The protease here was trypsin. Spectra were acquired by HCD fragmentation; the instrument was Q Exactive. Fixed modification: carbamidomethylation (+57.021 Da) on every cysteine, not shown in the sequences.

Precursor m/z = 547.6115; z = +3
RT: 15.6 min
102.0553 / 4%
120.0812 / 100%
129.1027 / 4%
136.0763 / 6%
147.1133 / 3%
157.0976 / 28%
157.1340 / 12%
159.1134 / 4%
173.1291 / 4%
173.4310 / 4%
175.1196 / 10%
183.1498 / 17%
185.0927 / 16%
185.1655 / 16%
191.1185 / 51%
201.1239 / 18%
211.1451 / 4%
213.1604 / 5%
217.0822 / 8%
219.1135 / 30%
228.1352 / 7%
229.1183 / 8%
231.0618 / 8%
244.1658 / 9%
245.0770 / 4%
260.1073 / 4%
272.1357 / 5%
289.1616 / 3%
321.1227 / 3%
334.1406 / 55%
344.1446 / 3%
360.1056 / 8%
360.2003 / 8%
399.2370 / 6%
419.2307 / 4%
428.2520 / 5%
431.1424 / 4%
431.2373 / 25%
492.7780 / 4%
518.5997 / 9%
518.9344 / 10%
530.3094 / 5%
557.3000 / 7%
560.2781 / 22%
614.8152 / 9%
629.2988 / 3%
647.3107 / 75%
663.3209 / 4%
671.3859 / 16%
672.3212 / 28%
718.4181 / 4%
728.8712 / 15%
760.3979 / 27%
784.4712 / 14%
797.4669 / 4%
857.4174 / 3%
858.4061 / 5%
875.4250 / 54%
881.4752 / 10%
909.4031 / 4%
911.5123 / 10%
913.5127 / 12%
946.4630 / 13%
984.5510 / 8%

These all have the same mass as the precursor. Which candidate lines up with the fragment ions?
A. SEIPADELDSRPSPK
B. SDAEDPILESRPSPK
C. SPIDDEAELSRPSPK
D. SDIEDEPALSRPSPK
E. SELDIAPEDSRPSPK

Pick C, SPIDDEAELSRPSPK. Matched ions (b and y): 5 for A, 5 for B, 13 for C, 5 for D and 5 for E.

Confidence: confident
Fragment matches:
* 102.0553 = Imm-E
* 129.1027 = y1-H2O
* 147.1133 = y1
* 157.0976 = a2
* 185.0927 = b2
* 244.1658 = y2
* 344.1446 = int(IDD)
* 360.1056 = int(DDE)
* 428.2520 = y4
* 431.1424 = int(DDEA)
* 492.7780 = y9^2
* 518.5997 = y14^3
* 518.9344 = y14^3 M+1
* 557.3000 = y10^2
* 614.8152 = y11^2
* 663.3209 = y12-H2O^2
* 671.3859 = y6
* 672.3212 = y12^2
* 728.8712 = y13^2
* 784.4712 = y7
* 913.5127 = y8
* 984.5510 = y9